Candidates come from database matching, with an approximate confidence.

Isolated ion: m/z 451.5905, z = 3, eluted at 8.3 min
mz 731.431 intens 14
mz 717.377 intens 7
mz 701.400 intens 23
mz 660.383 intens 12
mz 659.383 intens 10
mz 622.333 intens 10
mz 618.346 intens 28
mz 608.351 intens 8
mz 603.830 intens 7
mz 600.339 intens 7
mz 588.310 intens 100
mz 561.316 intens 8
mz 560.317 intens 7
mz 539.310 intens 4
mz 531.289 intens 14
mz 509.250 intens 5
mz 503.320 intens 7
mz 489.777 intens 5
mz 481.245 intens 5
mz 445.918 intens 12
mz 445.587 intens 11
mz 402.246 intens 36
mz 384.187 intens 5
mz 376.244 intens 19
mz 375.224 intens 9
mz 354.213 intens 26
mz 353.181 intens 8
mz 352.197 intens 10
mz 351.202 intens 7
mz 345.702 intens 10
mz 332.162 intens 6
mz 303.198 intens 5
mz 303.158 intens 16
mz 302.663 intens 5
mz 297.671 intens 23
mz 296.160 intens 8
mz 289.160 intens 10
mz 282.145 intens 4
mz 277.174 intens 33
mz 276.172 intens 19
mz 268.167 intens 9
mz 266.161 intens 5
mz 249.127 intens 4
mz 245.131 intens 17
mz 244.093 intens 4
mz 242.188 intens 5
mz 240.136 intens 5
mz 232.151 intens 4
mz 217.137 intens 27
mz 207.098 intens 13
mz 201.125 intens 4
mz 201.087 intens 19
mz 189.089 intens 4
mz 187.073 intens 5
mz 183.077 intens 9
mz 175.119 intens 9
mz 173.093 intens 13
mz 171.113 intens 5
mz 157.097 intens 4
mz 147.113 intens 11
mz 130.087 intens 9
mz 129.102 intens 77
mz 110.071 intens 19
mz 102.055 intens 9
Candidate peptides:
1. HKENLLDKVEK - near certain
Elemental formula: C59H101N17O19; Calculated monoisotopic mass: 1351.7460 Da; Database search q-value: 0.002; Source protein: Ferredoxin (SAMN02745219_02238, A0A1M6I7X9); Protein positions: 14-24; Observed mass: 1351.750 Da; Residues whose order the peaks leave open: E3-N4
Peak annotations: Imm-E 102.055; Imm-H 110.071; y1-H2O 129.102; y1-NH3 130.087; y1 147.113; b2 266.161; b5-H2O++ 302.663; b5-NH3++ 303.158; y3 375.224; precursor-H2O+++ 445.587; precursor-NH3+++ 445.918; b8++ 489.777; y4 503.320; b4 509.250; b9++ 539.310; y5-H2O 600.339; b10++ 603.830; y10++ 608.351; y5 618.346; b5 622.333; y6 731.431

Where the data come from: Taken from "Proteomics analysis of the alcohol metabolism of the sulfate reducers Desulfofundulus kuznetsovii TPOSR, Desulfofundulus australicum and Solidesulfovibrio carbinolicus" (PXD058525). Conditions of this sample: organism: Desulfofundulus kuznetsovii; strain: TPOSR; material: cells; genotype: wild type; treatment: electron donor: lactate (control); dose: 20 mM; time: mid-exponential phase; setting: 55 °C. The peptides result from digestion with trypsin. For these measurements the instrument was Orbitrap Exploris 480 and fragmentation was done by HCD.